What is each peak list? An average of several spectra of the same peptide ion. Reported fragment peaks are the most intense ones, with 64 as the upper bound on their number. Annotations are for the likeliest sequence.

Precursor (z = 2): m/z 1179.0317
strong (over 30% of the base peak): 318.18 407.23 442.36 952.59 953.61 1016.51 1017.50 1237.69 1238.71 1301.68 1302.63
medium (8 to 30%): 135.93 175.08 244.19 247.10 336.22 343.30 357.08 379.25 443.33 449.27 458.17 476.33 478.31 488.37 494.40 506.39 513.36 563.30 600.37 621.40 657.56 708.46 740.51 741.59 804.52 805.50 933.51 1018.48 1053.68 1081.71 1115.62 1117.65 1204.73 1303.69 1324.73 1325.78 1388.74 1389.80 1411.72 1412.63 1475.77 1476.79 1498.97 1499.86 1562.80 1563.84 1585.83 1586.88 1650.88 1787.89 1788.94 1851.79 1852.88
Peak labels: 175.08 y1; 442.36 y4; 513.36 y5; 600.37 y6; 657.56 y7; 804.52 y8; 1016.51 y10; 1117.65 y11; 1204.73 y12; 1301.68 y13; 1388.74 y14; 1475.77 y15; 1562.80 y16; 1851.79 y19; 336.22 b3; 407.23 b4; 506.39 b5; 621.40 b6; 708.46 b7; 247.10 b2-H2O; 318.18 b3-H2O; 488.37 b5-H2O; 379.25 a4; 478.31 a5; 443.33 y4 13C; 805.50 y8 13C; 1017.50 y10 13C; 1302.63 y13 13C; 1389.80 y14 13C; 1476.79 y15 13C; 1563.84 y16 13C; 1852.88 y19 13C
Hits:
* YTAAVDSSSSSPSTPDM[+15.9949]GSAPAVR, very strong
Modified residues: oxidation on M17
Cleavages seen: 18 of 23
Stretches of unproven order: Y1-A3, P15-D16, P21-V23

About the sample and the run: Sample organism: Zea mays. The data were collected using HCD fragmentation. MS2 resolution: low (0.5 m/z tolerance).